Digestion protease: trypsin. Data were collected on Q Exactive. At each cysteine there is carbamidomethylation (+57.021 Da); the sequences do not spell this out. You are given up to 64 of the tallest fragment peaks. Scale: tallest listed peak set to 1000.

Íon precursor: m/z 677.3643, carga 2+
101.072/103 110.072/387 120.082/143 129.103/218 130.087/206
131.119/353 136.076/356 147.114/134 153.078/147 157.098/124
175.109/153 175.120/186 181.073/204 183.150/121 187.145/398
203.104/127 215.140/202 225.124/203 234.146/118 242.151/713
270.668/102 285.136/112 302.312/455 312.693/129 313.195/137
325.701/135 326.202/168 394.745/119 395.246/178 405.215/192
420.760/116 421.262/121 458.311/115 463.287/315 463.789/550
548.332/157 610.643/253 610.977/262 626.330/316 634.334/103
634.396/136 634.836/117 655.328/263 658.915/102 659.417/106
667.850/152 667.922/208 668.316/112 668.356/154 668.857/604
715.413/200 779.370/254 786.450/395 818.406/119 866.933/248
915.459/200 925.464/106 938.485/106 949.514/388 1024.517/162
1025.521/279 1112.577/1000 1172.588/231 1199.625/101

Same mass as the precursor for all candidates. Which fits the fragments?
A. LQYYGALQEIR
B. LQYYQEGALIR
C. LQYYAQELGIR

Selected: C, LQYYAQELGIR. Matching b and y ions: 6 for A, 6 for B and 8 for C.

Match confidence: 99%
Interpreted peaks: 1112.577 (y9) | 242.151 (b2) | 668.857 (prec-NH3++) | 786.450 (y7) | 949.514 (y8) | 136.076 (Imm-Y) | 225.124 (b2-NH3) | 715.413 (y6) | 405.215 (b3) | 175.120 (y1) | 668.356 (prec-H2O++) | 458.311 (y4) | 101.072 (Imm-Q)